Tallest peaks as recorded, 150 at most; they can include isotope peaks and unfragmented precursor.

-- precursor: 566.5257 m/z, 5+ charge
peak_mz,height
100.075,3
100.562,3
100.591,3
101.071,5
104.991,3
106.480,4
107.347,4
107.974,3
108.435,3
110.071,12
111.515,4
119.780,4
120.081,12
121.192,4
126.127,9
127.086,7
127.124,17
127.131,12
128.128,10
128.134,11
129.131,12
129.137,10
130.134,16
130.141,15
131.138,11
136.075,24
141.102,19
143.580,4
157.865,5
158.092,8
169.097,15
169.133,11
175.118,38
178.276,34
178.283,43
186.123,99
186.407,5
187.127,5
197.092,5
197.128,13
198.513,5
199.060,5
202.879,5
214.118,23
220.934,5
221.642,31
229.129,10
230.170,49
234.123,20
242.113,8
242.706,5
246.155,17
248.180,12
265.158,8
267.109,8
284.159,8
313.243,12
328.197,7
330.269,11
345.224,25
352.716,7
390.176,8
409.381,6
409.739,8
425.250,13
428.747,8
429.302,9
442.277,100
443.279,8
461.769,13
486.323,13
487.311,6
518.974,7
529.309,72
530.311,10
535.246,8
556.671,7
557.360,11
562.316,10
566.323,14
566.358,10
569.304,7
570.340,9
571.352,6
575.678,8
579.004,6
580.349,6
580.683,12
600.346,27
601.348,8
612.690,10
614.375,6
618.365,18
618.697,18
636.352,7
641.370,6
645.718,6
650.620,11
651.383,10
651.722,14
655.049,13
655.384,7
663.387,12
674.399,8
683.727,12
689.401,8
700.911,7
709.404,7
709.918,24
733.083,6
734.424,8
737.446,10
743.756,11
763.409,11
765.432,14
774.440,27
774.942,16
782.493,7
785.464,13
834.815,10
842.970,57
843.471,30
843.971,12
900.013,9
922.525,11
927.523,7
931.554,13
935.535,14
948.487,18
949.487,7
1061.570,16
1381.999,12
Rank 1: NVNFQK(+229.16)AIHEK(+229.16)LGQYASPVAR - 0.99
PTMs: a TMT 6/10/11-plex tag on K6 and a TMT 6/10/11-plex tag on K11
Theoretical neutral mass: 2827.5863 Da
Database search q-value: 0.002
Order not fixed by the main ion series: N1-V2, N3-F4, Q5-I8, G13-Q14
Fragment matches: immonium Q at 101.07, immonium H at 110.07, immonium F at 120.08, reporter ion at 126.13, reporter ion at 127.12, reporter ion at 127.13, reporter ion at 128.13, reporter ion at 128.13, reporter ion at 129.13, reporter ion at 129.14, reporter ion at 130.13, reporter ion at 130.14, reporter ion at 131.14, immonium Y at 136.08, y1-17 at 158.09, int. PV-28 at 169.13, y1 at 175.12, a2 at 186.12, a2 isotope at 187.13, b2-17 at 197.09, int. PV at 197.13, b2 at 214.12, y4^2 at 221.64, y2-17 at 229.13, cleaved tag at 230.17, y2 at 246.16, y5^2 at 265.16, int. HE at 267.11, int. SPV at 284.16, y3-17 at 328.20, y3 at 345.22, int. NFQ at 390.18, y4-17 at 425.25, int. K(+229.16)A at 429.30, y4 at 442.28, y4 isotope at 443.28, int. QK(+229.16) at 486.32, y5 at 529.31, y5 isotope at 530.31, int. QK(+229.16)A at 557.36, y13^3 at 562.32, y6 at 600.35, y6 isotope at 601.35, b9^2 at 641.37, b14^3 at 689.40, y11-18^2 at 700.91, y11^2 at 709.92, int. IHEK(+229.16) at 737.45, b15^3 at 743.76, y7 at 763.41, y12-18^2 at 765.43, y12^2 at 774.44, y12^2 isotope at 774.94, y17^3 at 785.46, y13^2 at 842.97, y13^2 isotope at 843.47, y13^2 2nd isotope at 843.97, y9 at 948.49, y9 isotope at 949.49, y10 at 1061.57

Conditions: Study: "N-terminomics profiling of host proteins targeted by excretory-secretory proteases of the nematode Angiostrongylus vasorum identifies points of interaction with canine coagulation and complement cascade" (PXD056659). The study's record names Canis lupus familiaris and Angiostrongylus vasorum. Recorded for this sample: material: serum; health: healthy; tmt channels: Angiostrongylus vasorum ESP-treated and PBS control, 5 dogs each; extract: post-polymer N-terminal peptides (TAILS). Digestion enzyme: trypsin. Instrument: Orbitrap Fusion Lumos (fragmentation by HCD).